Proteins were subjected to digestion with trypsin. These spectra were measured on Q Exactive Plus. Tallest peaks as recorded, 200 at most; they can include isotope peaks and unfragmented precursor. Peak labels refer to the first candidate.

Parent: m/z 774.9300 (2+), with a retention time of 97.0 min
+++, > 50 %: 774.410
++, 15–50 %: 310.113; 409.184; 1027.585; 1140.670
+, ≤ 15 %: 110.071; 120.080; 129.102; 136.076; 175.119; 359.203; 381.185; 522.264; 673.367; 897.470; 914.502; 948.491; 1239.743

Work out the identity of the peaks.
mz,ion
175.119,y1
359.203,y3
673.367,y6
914.502,y8
1027.585,y9
1140.670,y10
1239.743,y11
310.113,b3
409.184,b4
522.264,b5
897.470,y8-17
381.185,a4
110.071,imm. H

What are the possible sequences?
DGHVILQLNSIPSR (99%)

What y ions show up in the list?
y1, y3, y6, y8, y9, y10 and y11.